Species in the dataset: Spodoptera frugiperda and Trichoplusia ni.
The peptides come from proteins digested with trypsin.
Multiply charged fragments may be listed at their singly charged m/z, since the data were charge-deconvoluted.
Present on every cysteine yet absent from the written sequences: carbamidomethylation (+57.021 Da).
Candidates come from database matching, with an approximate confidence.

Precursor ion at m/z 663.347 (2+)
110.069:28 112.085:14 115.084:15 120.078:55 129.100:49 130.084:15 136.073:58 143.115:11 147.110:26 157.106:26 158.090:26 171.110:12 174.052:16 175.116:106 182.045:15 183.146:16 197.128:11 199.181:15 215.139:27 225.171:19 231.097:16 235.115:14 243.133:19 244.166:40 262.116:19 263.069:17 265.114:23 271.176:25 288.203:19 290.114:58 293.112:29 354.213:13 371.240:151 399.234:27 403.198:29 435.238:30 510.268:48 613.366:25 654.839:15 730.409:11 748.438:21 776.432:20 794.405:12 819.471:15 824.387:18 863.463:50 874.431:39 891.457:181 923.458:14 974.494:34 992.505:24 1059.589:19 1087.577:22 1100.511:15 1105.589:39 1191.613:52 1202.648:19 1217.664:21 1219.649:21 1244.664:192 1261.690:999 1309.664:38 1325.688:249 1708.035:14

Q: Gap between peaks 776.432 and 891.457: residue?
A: A gap of 115.025 fits aspartate (D), residue mass 115.027.

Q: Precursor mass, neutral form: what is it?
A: 1324.679 Da, the result of (m/z minus 1.00728) times 2.

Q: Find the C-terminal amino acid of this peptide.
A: That is arginine (R).

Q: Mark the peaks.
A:
| m/z | ion |
|---|---|
| 175.116 | y1 +R |
| 288.203 | y2 +L |
| 435.238 | y3 +M[Oxidation] |
| 399.234 | b3 +RLE |
| 613.366 | b5 +TL |
| 776.432 | b6 +Y |
| 891.457 | b7 +D |
| 158.090 | y1-NH3 |
| 271.176 | y2-NH3 |
| 992.505 | y8-CH4SO |
| 1105.589 | y9-CH4SO |
| 874.431 | b7-NH3 |
| 974.494 | b8-CH4SO |
| 1087.577 | b9-CH4SO |
| 371.240 | a3 |
| 748.438 | a6 |
| 863.463 | a7 |
| 654.839 | parent-NH3(2+) |
| 1325.688 | parent |
| 136.073 | immonium Y |

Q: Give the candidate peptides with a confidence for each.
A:
  RLETLYDM[Oxidation]LR, confident, 99%

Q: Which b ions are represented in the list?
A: b3, b5, b6 and b7.